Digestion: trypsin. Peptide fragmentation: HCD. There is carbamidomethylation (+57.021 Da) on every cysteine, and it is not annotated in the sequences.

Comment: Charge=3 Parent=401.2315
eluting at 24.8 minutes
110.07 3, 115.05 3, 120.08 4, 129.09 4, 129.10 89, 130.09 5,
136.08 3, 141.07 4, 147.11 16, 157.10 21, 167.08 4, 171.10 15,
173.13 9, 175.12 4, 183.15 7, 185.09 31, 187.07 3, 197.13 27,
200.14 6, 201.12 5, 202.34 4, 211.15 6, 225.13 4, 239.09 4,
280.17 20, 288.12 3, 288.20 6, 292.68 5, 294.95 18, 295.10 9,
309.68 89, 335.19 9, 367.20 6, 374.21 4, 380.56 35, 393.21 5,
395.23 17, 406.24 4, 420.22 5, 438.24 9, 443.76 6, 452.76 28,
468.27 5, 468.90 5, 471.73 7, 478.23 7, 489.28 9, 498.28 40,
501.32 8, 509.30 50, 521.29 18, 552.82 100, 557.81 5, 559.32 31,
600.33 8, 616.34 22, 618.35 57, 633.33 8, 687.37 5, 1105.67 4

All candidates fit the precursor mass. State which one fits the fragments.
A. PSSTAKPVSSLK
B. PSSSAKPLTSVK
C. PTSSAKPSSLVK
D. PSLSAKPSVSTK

Option D. The counts of b and y ions that match are 4 for A, 4 for B, 2 for C and 10 for D.

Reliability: 0.99
Fragment assignments: 147.11 is y(1)+, 335.19 is y(3)+, 521.29 is y(5)+, 618.35 is y(6)+, 309.68 is y(6)++, 452.76 is y(9)++, 509.30 is y(10)++, 552.82 is y(11)++, 185.09 is b(2)+, 292.68 is b(6)++, 129.10 is y(1)-H2O+, 130.09 is y(1)-NH3+, 167.08 is b(2)-H2O+, 280.17 is b(3)-H2O+, 367.20 is b(4)-H2O+, 438.24 is b(5)-H2O+, 157.10 is a(2)+, 395.23 is parent-H2O+++, 173.13 is internal-SL-CO, 200.14 is internal-AK, 201.12 is internal-SL